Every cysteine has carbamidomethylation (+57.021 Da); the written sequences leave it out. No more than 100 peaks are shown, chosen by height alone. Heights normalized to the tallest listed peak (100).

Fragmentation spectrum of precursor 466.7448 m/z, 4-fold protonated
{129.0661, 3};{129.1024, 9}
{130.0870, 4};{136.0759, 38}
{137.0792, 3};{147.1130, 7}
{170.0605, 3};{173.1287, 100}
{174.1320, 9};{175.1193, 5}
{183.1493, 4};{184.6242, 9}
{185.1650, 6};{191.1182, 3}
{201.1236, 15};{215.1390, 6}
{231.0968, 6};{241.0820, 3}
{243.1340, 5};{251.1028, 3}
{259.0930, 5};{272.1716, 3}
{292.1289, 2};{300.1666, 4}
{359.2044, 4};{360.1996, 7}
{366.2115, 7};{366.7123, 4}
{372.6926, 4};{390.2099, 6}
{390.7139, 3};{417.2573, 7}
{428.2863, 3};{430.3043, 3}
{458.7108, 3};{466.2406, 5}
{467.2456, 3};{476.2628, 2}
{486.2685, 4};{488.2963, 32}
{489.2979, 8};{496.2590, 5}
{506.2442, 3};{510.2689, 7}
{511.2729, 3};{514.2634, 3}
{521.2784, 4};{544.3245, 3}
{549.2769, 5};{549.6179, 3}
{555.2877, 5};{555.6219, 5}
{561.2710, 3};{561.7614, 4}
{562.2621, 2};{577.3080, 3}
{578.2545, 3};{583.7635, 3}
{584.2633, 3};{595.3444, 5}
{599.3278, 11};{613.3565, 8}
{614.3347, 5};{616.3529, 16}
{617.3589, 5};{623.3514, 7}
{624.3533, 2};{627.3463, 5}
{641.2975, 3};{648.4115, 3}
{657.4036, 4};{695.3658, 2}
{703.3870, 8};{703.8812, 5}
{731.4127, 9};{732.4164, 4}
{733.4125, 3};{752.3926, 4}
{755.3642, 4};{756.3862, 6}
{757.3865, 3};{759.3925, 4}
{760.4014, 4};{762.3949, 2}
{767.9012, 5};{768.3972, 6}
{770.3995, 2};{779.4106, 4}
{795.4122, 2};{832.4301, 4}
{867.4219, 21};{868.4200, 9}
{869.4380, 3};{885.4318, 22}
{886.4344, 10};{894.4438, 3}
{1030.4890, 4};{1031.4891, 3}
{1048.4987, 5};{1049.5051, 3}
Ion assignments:
129.1024,y1-H2O
130.0870,y1-NH3
136.0759,immonium Y
137.0792,immonium Y 13C
147.1130,y1
173.1287,a2
174.1320,a2 13C
201.1236,b2
215.1390,internal-LE-CO
231.0968,internal-EE-CO
241.0820,internal-EE-H2O
243.1340,internal-LE
259.0930,internal-EE
292.1289,internal-YQ
300.1666,y5-NH3++
390.2099,y6++
390.7139,y6++ 13C
417.2573,y3
488.2963,y4
489.2979,y4 13C
514.2634,internal-RLED
555.2877,y13+++
555.6219,y13+++ 13C
599.3278,y5-NH3
616.3529,y5
617.3589,y5 13C
703.3870,y11++
759.3925,y12-NH3++
762.3949,y6-NH3
767.9012,y12++
768.3972,y12++ 13C
779.4106,y6
832.4301,y13++
894.4438,y7
Peptide: SLEELRLEDYQANRK [99%]
Molecular formula: C79H130N24O28 | Theoretical neutral mass: 1862.9486 Da | Mass error: +0.8 ppm | Share of listed intensity explained: 53% | Protein: Nuclear pore complex protein Nup98-Nup96 (NUP98, P52948) | Protein positions: 199-213 | Neutral mass: 1862.950 Da

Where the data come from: The analysed material came from Homo sapiens. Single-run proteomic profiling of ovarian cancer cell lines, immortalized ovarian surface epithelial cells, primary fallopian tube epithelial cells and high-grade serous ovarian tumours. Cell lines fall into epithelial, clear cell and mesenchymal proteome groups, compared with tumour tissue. The sample: material: high-grade serous ovarian tumour tissue; clinical group: high-grade serous ovarian cancer. Cleaved with trypsin. For these spectra the fragmentation method was HCD.